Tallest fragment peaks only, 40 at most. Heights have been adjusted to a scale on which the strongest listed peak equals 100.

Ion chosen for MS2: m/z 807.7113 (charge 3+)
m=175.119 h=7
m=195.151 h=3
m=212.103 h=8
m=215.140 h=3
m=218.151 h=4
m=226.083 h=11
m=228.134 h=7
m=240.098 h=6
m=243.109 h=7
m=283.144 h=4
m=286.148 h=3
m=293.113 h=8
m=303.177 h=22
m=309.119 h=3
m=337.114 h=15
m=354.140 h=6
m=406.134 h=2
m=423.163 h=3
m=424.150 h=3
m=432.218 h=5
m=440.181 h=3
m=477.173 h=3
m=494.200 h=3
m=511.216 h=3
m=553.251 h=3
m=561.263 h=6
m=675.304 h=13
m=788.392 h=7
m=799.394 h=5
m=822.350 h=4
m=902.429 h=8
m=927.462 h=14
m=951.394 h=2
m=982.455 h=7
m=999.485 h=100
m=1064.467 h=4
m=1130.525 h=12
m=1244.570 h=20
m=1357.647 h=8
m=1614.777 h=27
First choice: D(-18.01)QQSAFYEILNMPNLNEEQR
ID confidence: 0.85
Lower-ranked matches: another sequence or form (confidence 0.15)
PTMs: dehydration on D1 | Molecular formula: C104H157N29O36S | Calculated monoisotopic mass: 2420.1067 Da | Matched intensity: 78% | Bond coverage: 15 of 19 | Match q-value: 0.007 | Protein match: Immunoglobulin G-binding protein A (spa, P38507) | Protein's organism: Staphylococcus aureus
Peak labels: 175.119 [y1], 212.103 [internal PN], 226.083 [b2], 228.134 [internal LN], 286.148 [y2-NH3], 293.113 [internal YE], 303.177 [y2], 337.114 [b3-NH3], 354.140 [b3], 423.163 [b4-H2O], 424.150 [b4-NH3], 432.218 [y3], 440.181 [internal FYE], 494.200 [b5-H2O], 511.216 [internal AFYE], 561.263 [y4], 675.304 [y5], 788.392 [y6], 822.350 [b7], 902.429 [y7], 951.394 [b8], 982.455 [y8-NH3], 999.485 [y8], 1064.467 [b9], 1130.525 [y9], 1244.570 [y10], 1357.647 [y11]

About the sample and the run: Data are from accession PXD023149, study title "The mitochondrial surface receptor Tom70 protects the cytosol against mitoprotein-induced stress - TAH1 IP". The biological source of the sample is Saccharomyces cerevisiae. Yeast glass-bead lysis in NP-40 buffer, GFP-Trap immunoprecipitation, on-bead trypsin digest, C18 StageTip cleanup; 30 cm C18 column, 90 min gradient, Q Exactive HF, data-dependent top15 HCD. The sample: material: cell lysate; extract: GFP-Trap immunoprecipitate. The protein sample was treated with trypsin for digestion. Data acquired on Q Exactive HF. Peaks come from MaxQuant's processed lists, in which most multiply charged fragments are given as 1+.